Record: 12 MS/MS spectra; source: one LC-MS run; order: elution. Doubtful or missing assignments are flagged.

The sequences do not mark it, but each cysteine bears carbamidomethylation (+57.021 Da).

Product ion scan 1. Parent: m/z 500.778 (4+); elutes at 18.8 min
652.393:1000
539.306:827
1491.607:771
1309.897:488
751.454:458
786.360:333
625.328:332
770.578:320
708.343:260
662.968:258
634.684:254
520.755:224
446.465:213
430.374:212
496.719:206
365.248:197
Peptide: VAFHHATKEEVVIHNIR
Assignment confidence: toss-up
Lower-ranked matches: none close
Matched peaks:
539.306  y4
625.328  b11^2+
652.393  y5
751.454  y6

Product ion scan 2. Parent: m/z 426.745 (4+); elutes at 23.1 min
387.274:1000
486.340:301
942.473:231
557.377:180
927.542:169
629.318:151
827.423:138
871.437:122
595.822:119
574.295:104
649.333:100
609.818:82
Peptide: LYKEDKPLCAVVIR
Assignment confidence: very likely
Lower-ranked matches: none close
Molecular formula: C77H130N20O21S
Bond coverage: 4 of 13
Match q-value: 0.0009
Matched peaks:
387.274  y3
486.340  y4
557.377  y5
574.295  b9^2+
609.818  b10^2+
927.542  y8

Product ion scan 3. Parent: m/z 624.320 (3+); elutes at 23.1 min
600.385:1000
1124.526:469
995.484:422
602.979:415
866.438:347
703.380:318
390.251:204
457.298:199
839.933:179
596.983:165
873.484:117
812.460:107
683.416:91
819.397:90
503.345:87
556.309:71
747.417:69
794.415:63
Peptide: KGLQEFYEEM(+15.99)PISKR
Assignment confidence: near certain
Lower-ranked matches: none close
Molecular formula: C83H131N21O26S
Bond coverage: 7 of 14
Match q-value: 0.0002
Matched peaks:
390.251  y3
556.309  b5
600.385  y5
683.416  y6-CH4SO
703.380  b6
747.417  y6
812.460  y7-CH4SO
866.438  b7
995.484  b8
1124.526  b9

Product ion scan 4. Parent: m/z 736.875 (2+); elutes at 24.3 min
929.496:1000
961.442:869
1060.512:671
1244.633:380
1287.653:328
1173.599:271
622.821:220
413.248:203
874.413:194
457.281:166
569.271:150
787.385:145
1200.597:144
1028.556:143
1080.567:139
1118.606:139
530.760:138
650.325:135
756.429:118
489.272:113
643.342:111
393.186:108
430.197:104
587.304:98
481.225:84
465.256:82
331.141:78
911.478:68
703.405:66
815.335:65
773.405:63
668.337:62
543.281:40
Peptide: DIALVSSHSAVMDK
Assignment confidence: near certain
Lower-ranked matches: none close
Molecular formula: C62H105N17O22S
Bond coverage: 8 of 13
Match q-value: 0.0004
Matched peaks:
393.186  y3
481.225  y9^2+
530.760  y10^2+
587.304  y11^2+
622.821  y12^2+
650.325  y6
787.385  y7
874.413  y8
961.442  y9
1060.512  y10
1080.567  b11
1173.599  y11
1244.633  y12

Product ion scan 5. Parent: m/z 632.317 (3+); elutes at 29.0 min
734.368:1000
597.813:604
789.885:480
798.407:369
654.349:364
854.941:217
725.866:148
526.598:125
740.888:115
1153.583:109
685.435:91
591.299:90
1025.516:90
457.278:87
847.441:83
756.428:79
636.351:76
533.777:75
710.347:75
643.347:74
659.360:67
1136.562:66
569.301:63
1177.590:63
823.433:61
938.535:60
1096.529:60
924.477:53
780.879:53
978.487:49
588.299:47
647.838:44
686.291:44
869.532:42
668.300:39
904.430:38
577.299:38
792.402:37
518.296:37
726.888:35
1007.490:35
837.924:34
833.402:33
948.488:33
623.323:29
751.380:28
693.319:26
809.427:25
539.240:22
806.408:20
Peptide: no reliable match

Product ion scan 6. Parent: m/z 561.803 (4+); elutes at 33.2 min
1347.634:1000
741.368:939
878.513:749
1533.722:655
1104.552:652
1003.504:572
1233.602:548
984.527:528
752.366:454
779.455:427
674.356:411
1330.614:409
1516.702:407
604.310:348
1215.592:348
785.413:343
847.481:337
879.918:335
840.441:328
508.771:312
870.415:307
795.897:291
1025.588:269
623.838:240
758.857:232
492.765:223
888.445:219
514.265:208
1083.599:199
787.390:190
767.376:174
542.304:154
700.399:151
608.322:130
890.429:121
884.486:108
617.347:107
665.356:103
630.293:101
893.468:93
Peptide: LIQLWNETYVHFNKVDPK
Assignment confidence: very likely
Lower-ranked matches: none close
Molecular formula: C106H158N26O28
Bond coverage: 7 of 17
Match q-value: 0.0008
Matched peaks:
492.765  y8^2+
542.304  y9^2+
623.838  y10^2+
665.356  y11-H2O^2+
674.356  y11^2+
700.399  y6
787.390  y13-NH3^2+
795.897  y13^2+
847.481  y7
879.918  y14-H2O^2+
984.527  y8
1083.599  y9

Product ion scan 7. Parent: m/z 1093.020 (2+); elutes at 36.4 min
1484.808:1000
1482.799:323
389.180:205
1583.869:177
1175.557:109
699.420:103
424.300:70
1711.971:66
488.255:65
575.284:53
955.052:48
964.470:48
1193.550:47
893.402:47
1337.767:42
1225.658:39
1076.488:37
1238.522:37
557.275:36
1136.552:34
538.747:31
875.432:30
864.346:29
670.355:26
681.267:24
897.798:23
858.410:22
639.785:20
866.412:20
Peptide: no reliable match

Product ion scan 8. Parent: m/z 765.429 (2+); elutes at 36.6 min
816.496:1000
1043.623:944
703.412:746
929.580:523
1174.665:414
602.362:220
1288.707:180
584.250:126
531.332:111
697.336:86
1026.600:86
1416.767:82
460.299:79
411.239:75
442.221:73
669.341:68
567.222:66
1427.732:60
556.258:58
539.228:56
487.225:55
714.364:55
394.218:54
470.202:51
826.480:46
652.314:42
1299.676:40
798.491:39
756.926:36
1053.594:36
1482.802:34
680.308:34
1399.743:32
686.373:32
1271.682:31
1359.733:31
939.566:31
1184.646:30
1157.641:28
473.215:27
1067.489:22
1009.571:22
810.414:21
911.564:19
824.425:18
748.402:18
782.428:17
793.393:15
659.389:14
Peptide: LGANMNLLTAAALTR
Assignment confidence: near certain
Lower-ranked matches: none close
Molecular formula: C65H116N20O20S
Bond coverage: 9 of 14
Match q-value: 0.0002
Matched peaks:
584.250  b6-NH3
602.362  y6
697.336  b7-NH3
703.412  y7
714.364  b7
798.491  y8-H2O
810.414  b8-NH3
816.496  y8
911.564  y9-H2O
929.580  y9
1026.600  y10-NH3
1043.623  y10
1157.641  y11-NH3
1174.665  y11
1271.682  y12-NH3
1288.707  y12
1359.733  y13
1399.743  y14-NH3
1416.767  y14

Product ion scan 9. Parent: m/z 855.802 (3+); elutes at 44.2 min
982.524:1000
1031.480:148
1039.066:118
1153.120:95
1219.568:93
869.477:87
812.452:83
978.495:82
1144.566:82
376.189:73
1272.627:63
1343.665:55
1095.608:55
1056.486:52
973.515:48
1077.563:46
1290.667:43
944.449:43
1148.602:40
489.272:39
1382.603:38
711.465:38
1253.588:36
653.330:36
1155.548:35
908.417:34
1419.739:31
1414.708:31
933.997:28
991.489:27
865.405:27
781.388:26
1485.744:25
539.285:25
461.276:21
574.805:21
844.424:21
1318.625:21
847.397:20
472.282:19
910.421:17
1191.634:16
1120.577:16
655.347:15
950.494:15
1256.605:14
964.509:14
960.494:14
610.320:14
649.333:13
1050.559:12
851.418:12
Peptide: FLDLLPENPSGGLVTWDGRLPLR
Assignment confidence: very likely
Lower-ranked matches: none close
Molecular formula: C118H185N31O33
Bond coverage: 8 of 22
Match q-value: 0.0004
Matched peaks:
376.189  b3
461.276  a4
489.272  b4
711.465  y6
812.452  y15^2+
869.477  y16^2+
933.997  y17^2+
973.515  y18-H2O^2+
982.524  y18^2+
1039.066  y19^2+
1095.608  y20^2+
1153.120  y21^2+
Probably co-isolated: LRYTDESLVAAAQLSYQYISDR, charge 3, m/z 854.77; its peaks: b5 649.333, y5 653.330, y6 781.388, b7 865.405, y7 944.449, b8 978.495, y8 1031.480, b9 1077.563, y9 1144.566, b10 1148.602, y10 1272.627, b12 1290.667, y11 1343.665, y12 1414.708, y13 1485.744

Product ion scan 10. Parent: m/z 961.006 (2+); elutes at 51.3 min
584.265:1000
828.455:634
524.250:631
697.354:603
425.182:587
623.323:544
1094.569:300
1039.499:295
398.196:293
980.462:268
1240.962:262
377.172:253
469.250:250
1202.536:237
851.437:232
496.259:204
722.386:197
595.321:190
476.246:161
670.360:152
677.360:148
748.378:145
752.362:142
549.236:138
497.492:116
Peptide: FYNVVVEELPSNVADLL
Assignment confidence: very likely
Lower-ranked matches: none close
Molecular formula: C89H137N19O28
Bond coverage: 7 of 16
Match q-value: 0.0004
Matched peaks:
425.182  b3
496.259  a4
524.250  b4
584.265  int(PSNVAD)
595.321  a5
623.323  b5
722.386  b6
828.455  y8
851.437  b7
980.462  b8

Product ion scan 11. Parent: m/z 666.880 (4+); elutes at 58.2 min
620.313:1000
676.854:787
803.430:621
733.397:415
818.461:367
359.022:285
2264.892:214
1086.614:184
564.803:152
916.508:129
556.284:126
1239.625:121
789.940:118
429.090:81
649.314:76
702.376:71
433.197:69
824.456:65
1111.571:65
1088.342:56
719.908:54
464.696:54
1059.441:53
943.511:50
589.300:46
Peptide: RLGHNFVGTEQILLGLIGEGTGIAAK
Assignment confidence: very likely
Lower-ranked matches: none close
Molecular formula: C119H198N34O35
Bond coverage: 10 of 25
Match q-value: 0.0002
Matched peaks:
556.284  b10^2+
620.313  b11^2+
676.854  b12^2+
702.376  b20^3+
733.397  b13^2+
789.940  b14^2+
803.430  y9
818.461  b15^2+
824.456  b7
916.508  y10
1086.614  y12
1111.571  b10
1239.625  b11

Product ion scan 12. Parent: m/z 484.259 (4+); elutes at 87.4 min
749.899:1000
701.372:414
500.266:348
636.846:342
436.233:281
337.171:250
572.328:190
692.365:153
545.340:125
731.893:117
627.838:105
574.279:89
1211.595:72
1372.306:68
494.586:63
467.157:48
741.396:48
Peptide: HAQVPEEARELEKELR
Assignment confidence: very likely
Lower-ranked matches: none close
Molecular formula: C82H136N26O28
Bond coverage: 6 of 15
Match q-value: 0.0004
Taxon: Arabidopsis thaliana
Matched peaks:
436.233  b4
500.266  y12^3+
545.340  y4
572.328  y9^2+
574.279  b10^2+
627.838  y10-H2O^2+
636.846  y10^2+
692.365  y11-H2O^2+
701.372  y11^2+
749.899  y12^2+

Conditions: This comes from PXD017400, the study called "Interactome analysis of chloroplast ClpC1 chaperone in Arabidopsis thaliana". Sample from Arabidopsis thaliana. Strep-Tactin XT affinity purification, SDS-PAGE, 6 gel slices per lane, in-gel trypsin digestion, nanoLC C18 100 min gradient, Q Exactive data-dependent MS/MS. Conditions of this sample: material: rosette leaf, StrepTactin affinity eluate. Proteolysis was carried out with trypsin. Recorded on Q Exactive.